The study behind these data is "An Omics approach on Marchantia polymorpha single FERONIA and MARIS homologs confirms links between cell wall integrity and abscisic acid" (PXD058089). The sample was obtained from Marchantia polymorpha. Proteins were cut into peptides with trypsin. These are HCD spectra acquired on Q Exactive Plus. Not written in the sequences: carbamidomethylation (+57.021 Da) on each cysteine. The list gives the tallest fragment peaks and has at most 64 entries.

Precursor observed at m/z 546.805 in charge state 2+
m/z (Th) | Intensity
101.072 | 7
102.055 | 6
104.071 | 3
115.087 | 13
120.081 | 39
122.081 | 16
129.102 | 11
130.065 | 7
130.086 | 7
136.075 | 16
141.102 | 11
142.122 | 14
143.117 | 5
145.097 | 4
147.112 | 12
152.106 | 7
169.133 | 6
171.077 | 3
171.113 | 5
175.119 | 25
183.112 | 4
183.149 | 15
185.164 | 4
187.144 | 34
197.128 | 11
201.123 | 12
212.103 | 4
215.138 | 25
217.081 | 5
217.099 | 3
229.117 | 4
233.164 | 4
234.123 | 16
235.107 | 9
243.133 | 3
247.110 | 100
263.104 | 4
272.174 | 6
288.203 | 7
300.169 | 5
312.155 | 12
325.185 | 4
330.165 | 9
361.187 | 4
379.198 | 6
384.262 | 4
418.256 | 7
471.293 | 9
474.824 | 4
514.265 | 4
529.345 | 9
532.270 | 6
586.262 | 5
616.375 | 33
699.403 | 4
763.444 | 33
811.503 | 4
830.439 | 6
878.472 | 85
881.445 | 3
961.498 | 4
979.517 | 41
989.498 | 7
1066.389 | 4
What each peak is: 175.119 y1; 288.203 y2; 529.345 y4; 616.375 y5; 763.444 y6; 878.472 y7; 979.517 y8; 215.138 b2; 330.165 b3; 384.262 y3-NH3; 961.498 y8-H2O; 197.128 b2-H2O; 312.155 b3-H2O; 187.144 a2; 217.081 internal TD; 235.107 internal FS; 263.104 internal DF; 101.072 imm(Q); 120.081 imm(F)
Assignment: LTDFSQILR - 99%
Elemental formula: C49H81N13O15
Calculated monoisotopic mass: 1091.5975 Da
Matched intensity: 50%
Cleavages seen: 7 of 8
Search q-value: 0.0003
Protein match: AB hydrolase-1 domain-containing protein (Mp_3g24800, A0AAF6B4G8)
Protein positions: 246-254